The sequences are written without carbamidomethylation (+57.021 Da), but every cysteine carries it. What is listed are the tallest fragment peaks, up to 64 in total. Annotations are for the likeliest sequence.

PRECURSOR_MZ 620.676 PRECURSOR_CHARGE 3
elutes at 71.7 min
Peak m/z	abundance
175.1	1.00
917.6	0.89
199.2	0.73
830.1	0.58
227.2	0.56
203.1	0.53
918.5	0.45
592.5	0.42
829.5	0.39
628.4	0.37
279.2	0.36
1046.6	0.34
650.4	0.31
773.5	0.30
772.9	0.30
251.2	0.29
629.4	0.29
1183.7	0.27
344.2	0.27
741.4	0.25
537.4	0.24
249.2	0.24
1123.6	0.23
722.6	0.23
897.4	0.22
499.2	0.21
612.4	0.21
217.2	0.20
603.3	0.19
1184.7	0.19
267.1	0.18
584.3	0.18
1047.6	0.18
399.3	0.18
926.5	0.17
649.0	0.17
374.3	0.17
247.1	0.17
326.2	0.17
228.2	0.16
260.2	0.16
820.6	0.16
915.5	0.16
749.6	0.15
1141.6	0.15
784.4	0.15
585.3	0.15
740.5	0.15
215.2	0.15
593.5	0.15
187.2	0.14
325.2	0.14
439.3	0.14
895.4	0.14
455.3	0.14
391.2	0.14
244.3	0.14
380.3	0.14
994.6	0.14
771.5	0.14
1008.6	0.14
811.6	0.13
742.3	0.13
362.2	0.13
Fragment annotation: 175.1 a2, 203.1 b2, 260.2 y2, 374.3 y3, 537.4 y4, 592.5 y10 2+, 649.0 y11 2+, 650.4 y5, 722.6 y12 2+, 749.6 y6, 772.9 y13 2+, 820.6 y7 or y14-H2O 2+, 829.5 y14 2+, 917.6 y8, 918.5 y8 M+1, 1046.6 y9, 1047.6 y9 M+1, 1183.7 y10, 1184.7 y10 M+1
Proposed peptide: AMLTFLHEPAVLYNLK
Probability: 99%
Modifications: none; Molecular formula: C88H138N20O22S; Monoisotopic mass: 1859.0015 Da; Matched intensity: 40%; Cleavages seen: 12 of 15; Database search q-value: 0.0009; Organism: Homo sapiens; Residues the ladder does not order: A1-M2, P9-A10, L15-K16

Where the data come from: Organism(s): Homo sapiens. Recorded for this sample: material: skeletal muscle biopsy; clinical group: healthy (no neuromuscular disorder); extract: whole tissue protein lysate, tryptic digest. Digestion protease: trypsin. MS/MS on Orbitrap Fusion Lumos, fragmentation by HCD. Fragment masses are of low resolution, good to about 0.5 m/z.